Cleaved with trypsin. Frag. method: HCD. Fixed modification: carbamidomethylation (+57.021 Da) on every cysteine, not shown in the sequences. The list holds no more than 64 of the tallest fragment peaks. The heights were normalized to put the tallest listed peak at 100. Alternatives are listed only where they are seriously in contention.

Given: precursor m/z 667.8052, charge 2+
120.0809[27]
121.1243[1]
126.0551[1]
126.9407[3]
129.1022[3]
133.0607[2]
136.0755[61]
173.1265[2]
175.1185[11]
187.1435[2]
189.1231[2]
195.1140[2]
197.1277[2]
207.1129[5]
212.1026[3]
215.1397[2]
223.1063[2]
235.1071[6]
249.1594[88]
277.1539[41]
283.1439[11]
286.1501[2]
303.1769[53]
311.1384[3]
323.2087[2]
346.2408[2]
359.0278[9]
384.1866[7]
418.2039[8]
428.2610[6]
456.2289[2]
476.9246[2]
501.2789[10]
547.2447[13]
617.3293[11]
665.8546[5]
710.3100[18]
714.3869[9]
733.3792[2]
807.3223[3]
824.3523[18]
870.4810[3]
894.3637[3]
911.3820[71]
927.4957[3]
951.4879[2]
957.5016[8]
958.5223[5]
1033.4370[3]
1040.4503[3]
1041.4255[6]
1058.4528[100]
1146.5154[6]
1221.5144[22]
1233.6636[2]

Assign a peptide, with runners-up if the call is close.
IYFSNYEDQR
Estimated confidence: 0.99
Alternative assignments: none in contention

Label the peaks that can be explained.
y_1 at 175.1185 | y_2 at 303.1769 | y_3 at 418.2039 | y_4 at 547.2447 | y_5 at 710.3100 | y_6 at 824.3523 | y_7 at 911.3820 | y_8 at 1058.4528 | y_9 at 1221.5144 | b_2 at 277.1539 | y_2-NH3 at 286.1501 | y_6-NH3 at 807.3223 | y_7-NH3 at 894.3637 | y_8-H2O at 1040.4503 | y_8-NH3 at 1041.4255 | a_2 at 249.1594 | int. FS-CO at 207.1129 | int. FS at 235.1071 | int. YF-CO at 283.1439 | int. YF at 311.1384 | imm(F) at 120.0809 | imm(Y) at 136.0755

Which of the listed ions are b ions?
b2.

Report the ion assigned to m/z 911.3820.
You are looking at y_7 at m/z 911.3820, which corresponds to the last 7 residues (SNYEDQR), charge 1+.

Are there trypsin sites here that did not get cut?
No missed cleavages.